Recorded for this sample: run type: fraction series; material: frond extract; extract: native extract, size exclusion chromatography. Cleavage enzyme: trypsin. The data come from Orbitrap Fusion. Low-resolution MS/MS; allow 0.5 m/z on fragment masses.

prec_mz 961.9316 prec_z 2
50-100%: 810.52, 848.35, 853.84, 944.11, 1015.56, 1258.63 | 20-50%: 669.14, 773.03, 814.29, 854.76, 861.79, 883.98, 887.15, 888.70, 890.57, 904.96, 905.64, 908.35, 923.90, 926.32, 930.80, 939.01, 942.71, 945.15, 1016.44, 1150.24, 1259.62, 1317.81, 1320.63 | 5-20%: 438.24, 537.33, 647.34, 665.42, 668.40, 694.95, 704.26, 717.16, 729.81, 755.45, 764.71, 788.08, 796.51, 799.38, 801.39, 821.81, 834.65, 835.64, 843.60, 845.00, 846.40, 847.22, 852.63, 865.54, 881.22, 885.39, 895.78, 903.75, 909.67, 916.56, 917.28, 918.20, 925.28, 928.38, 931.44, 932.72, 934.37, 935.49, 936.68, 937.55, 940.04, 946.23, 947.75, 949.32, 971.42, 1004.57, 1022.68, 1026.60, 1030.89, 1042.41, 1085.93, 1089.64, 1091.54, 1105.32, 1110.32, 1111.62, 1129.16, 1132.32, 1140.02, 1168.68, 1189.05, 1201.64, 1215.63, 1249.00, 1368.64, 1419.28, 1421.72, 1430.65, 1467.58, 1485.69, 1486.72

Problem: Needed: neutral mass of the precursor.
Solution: In daltons, 1921.849, from (m/z − 1.00728) × 2.

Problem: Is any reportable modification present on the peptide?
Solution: The answer is no.

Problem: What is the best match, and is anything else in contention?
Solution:
* SESPTYGWGGSGGYVYQK, 0.99

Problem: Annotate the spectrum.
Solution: 438.24 (y3) | 537.33 (y4) | 814.29 (y7) | 1015.56 (y10) | 1201.64 (y11) | 1258.63 (y12) | 1421.72 (y13) | 810.52 (y15++) | 853.84 (y16++) | 665.42 (b6) | 908.35 (b8) | 1485.69 (b15) | 647.34 (b6-H2O) | 704.26 (b7-H2O) | 890.57 (b8-H2O) | 1091.54 (b11-H2O) | 1368.64 (b14-H2O) | 1467.58 (b15-H2O) | 1016.44 (y10 isotope) | 1259.62 (y12 isotope) | 1486.72 (b15 isotope)

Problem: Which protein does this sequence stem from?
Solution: methylenetetrahydrofolate reductase (NADH) (KP509_39G049700, A0A8T2Q1E2), residues 450 to 467.